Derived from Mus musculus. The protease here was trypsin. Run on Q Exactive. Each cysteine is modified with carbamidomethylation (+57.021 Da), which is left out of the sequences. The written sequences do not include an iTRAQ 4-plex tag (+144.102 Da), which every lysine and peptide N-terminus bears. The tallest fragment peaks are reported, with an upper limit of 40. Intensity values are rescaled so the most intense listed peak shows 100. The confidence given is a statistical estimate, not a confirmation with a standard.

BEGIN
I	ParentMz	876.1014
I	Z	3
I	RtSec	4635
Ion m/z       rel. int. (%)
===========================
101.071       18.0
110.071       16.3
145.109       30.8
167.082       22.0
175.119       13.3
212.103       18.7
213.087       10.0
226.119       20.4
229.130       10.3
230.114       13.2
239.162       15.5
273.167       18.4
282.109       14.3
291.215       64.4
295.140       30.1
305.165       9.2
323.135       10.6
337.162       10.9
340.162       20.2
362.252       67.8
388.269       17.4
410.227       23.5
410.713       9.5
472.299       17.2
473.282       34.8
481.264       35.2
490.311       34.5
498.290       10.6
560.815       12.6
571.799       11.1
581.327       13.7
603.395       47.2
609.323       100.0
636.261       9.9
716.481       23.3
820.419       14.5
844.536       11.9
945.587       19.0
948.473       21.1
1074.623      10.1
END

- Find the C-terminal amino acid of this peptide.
  Lysine, symbol K.

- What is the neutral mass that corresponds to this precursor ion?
  In daltons, 2625.282, from (m/z − 1.00728) × 3.

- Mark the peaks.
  {"y1": 291.215, "y2": 362.252, "y3": 490.311, "y4": 603.395, "y5": 716.481, "y6": 844.536, "y7": 945.587, "y8": 1074.623, "b1": 273.167, "b2": 410.227, "b3": 481.264, "b4": 609.323, "b4²⁺": 305.165, "b6": 820.419, "b6²⁺": 410.713, "b7": 948.473, "y3-H2O": 472.299, "y3-NH3": 473.282, "a4": 581.327, "PN internal": 212.103, "PD internal": 213.087, "QP internal": 226.119, "TQ internal": 230.114, "HAQ internal": 337.162, "QPN internal": 340.162, "immonium Q": 101.071, "immonium H": 110.071, "cleaved tag": 145.109}

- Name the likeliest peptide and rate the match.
  QHAQPNQPDS[Phospho]PQETQIIQAK [99%]

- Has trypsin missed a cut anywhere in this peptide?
  Zero missed sites.

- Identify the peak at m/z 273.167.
  The m/z 273.167 peak is b1, meaning the first residue (Q), charge 1+.

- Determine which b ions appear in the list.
  b1, b2, b3, b4, b6 and b7.